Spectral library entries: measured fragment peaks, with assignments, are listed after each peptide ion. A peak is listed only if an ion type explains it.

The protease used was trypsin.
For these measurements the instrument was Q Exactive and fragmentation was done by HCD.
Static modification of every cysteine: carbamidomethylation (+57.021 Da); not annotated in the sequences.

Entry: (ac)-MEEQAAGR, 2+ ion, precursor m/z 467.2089
101.072	46	imm. Q
102.056	100	imm. E
104.053	82	imm. M
146.063	78	a1
158.093	21	y1-NH3
174.058	67	b1
175.119	83	y1
232.141	52	y2
303.100	23	b2
303.178	61	y3
374.214	86	y4
485.249	30	y5-NH3
502.276	77	y5
631.319	64	y6
742.348	21	y7-H2O
760.360	86	y7
Estimated probability: 0.99

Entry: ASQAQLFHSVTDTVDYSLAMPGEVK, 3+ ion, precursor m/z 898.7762
101.072	21	imm. Q
110.072	9	imm. H
120.081	23	imm. F
129.103	10	y1-H2O
130.087	6	y1-NH3
136.076	40	imm. Y
147.113	16	y1
173.129	10	int. VT-CO
201.124	11	int. VT
217.080	10	int. TD
246.182	12	y2
251.103	8	int. YS
284.126	14	int. PGE
287.136	8	b3
316.152	8	int. VTD
358.174	11	b4
383.192	16	int. PGEV
529.300	100	y5
643.313	7	b12++
660.340	40	y6
684.833	22	b13-H2O++
693.839	17	b13++
731.378	50	y7
734.367	8	b14-H2O++
800.889	13	b15++
844.465	22	y8
883.434	10	b8
917.421	7	b17-NH3++
931.494	37	y9
966.457	6	y18-NH3++
970.469	6	b9
1051.525	12	b10-H2O
1069.540	20	b10
1094.555	17	y10
1096.542	6	y20-NH3++
1170.602	9	b11
1209.584	36	y11
1285.630	10	b12
1368.645	7	b13-H2O
1386.666	9	b13
1600.756	8	b15
Estimated probability: 0.99

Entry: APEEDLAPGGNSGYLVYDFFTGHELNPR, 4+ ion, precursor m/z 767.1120
120.081	40	imm. F
136.076	65	imm. Y
175.119	22	y1
272.172	15	y2
326.145	13	int. PGGN
356.148	12	int. PEE
427.182	11	b4
471.172	14	int. PEED
542.208	10	b5
609.304	19	y10++
628.342	12	y5
655.297	28	b6
666.822	18	y11++
672.315	10	y17+++
726.331	44	b7
748.357	100	y12++
797.890	37	y13++
822.425	23	y7
854.431	28	y14++
923.470	28	y8
964.480	13	y16++
1070.537	17	y9
1332.647	11	y11
1495.691	16	y12
Estimated probability: 0.99